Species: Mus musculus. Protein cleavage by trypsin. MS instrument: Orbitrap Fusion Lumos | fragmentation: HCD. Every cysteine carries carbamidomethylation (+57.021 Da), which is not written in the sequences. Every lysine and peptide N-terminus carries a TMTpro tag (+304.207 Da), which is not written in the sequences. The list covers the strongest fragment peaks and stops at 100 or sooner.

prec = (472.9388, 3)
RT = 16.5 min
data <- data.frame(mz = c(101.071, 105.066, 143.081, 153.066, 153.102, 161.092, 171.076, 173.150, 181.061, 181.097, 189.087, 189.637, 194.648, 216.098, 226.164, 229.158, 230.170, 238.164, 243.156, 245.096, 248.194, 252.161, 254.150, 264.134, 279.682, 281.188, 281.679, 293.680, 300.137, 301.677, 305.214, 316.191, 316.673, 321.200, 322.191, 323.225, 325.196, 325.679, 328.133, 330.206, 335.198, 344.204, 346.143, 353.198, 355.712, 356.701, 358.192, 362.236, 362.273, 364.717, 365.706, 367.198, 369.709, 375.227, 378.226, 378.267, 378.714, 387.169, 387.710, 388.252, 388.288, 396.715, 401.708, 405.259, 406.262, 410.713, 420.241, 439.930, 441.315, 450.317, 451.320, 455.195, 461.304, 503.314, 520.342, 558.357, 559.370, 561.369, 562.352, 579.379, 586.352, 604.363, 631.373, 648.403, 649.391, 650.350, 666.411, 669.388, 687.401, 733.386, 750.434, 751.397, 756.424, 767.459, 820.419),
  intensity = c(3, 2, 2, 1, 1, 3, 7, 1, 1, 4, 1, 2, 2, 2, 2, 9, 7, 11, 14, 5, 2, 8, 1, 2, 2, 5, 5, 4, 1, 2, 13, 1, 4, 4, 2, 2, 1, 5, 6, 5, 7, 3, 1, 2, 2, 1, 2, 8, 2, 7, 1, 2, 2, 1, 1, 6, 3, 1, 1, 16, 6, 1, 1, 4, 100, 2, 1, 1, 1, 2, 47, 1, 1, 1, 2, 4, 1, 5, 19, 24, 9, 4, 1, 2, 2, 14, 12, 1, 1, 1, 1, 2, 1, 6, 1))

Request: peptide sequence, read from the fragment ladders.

For the precursor at m/z 472.9388 in charge state 3+, the neutral mass is 1415.795 Da.

From a start of water plus a proton (19.018), the y ions read from the C-terminal end:
y1 451.320: +432.302 = K(+304.21)
y2 579.379: +128.059 = Q
y3 666.411: +87.032 = S
y4 767.459: +101.048 = T
Gap between the last y ion and the whole peptide (MH+): 649.34 = a gap, left open

Start at 1.007 (a proton) and follow the b series from the N-terminus:
b1 406.262: +405.255 = T with the terminal +304.21
b2 503.314: +97.052 = P
b3 650.350: +147.036 = M(+15.99)
b4 751.397: +101.047 = T
The gap from the last b ion to the whole peptide (MH+, less water) is 647.39, which corresponds to a gap, left open

So the match is TPM(ox)TSQK, and its mass works out to 1415.794 Da.

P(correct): 99%
Identified fragments: 101.071 -> imm Q, 161.092 -> int. TS-CO, 171.076 -> int. TS-H2O, 189.087 -> int. TS, 216.098 -> int. SQ, 226.164 -> y1++, 245.096 -> int. PM(ox), 281.679 -> y2-NH3++, 305.214 -> whole tag, 325.196 -> y3-NH3++, 328.133 -> int. PM(ox)T-H2O, 346.143 -> int. PM(ox)T, 375.227 -> y4-H2O++, 378.267 -> a1+, 406.262 -> b1+, 451.320 -> y1+, 503.314 -> b2+, 561.369 -> y2-H2O+, 562.352 -> y2-NH3+, 579.379 -> y2+, 586.352 -> b3-CH4SO+, 648.403 -> y3-H2O+, 650.350 -> b3+, 666.411 -> y3+, 687.401 -> b4-CH4SO+, 733.386 -> b4-H2O+, 750.434 -> y4-NH3+, 751.397 -> b4+, 767.459 -> y4+, 820.419 -> b5-H2O+